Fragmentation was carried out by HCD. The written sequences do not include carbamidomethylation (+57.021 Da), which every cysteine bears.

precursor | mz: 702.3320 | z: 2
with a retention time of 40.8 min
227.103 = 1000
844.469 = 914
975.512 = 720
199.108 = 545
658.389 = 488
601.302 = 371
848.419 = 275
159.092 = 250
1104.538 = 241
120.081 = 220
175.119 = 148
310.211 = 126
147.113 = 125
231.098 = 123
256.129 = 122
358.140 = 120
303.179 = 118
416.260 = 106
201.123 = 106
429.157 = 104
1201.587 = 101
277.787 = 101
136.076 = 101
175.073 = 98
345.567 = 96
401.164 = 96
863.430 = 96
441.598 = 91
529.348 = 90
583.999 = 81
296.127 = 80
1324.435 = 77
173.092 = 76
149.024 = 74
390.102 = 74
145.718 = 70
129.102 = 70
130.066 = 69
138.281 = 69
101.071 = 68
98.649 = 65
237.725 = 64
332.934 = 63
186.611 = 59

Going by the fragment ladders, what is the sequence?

Precursor neutral mass is 1402.649 Da (m/z 702.3320, charge state 2+).

Starting from water plus a proton (19.018), the y series reads from the C-terminus:
y1 175.119: +156.101 = R
y2 303.179: +128.060 = Q
y3 416.260: +113.081 = L/I
y4 529.348: +113.088 = L/I
y5 658.389: +129.041 = E
y6 844.469: +186.080 = W
y7 975.512: +131.043 = M
y8 1104.538: +129.026 = E
y9 1201.587: +97.049 = P
Between the last y ion and the whole peptide (MH+): 202.07 = tentatively A + M, or D + S, order unknown

Together the steps give [202.07 Da]PEMWELLQR, with each open stretch written as its mass. L is written for L/I.

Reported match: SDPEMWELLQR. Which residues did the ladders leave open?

202.07 Da is SD, whose residues add up to 202.059.
Whole peptide: calculated 1402.655 Da, measured 1402.649.

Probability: 0.99
Explained peaks: 101.07 -> Q immonium; 159.09 -> W immonium; 175.07 -> a2; 175.12 -> y1; 199.11 -> internal PE-CO; 227.10 -> internal PE; 303.18 -> y2; 416.26 -> y3; 429.16 -> b4; 529.35 -> y4; 601.30 -> y9(2+); 658.39 -> y5; 844.47 -> y6; 975.51 -> y7; 1104.54 -> y8; 1201.59 -> y9